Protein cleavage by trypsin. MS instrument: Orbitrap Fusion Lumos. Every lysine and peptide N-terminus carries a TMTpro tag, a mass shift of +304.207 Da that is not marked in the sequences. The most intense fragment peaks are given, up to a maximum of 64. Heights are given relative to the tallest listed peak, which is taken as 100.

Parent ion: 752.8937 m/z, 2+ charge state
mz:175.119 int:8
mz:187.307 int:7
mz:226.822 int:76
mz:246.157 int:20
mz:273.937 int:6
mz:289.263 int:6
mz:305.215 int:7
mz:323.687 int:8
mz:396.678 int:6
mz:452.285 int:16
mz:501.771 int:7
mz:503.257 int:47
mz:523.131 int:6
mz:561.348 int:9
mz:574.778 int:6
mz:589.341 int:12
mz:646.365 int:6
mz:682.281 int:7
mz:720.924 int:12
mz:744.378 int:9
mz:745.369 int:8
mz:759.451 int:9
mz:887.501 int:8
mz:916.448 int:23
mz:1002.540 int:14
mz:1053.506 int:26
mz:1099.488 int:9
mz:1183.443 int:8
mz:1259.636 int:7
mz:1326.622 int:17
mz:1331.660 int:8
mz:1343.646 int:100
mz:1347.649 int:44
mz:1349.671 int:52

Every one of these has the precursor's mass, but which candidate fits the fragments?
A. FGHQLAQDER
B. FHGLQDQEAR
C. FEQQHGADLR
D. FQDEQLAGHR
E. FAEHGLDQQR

B - FHGLQDQEAR. Ion matches (b and y): 5 for A, 13 for B, 3 for C, 3 for D and 3 for E.

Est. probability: 99%
Interpreted peaks: 175.119 (y1), 246.157 (y2), 503.257 (y4), 916.448 (y8), 1053.506 (y9), 452.285 (b1), 589.341 (b2), 646.365 (b3), 759.451 (b4), 887.501 (b5), 1002.540 (b6), 501.771 (b6^2), 1259.636 (b8), 561.348 (a2), 744.378 (precursor-17^2), 305.215 (intact tag)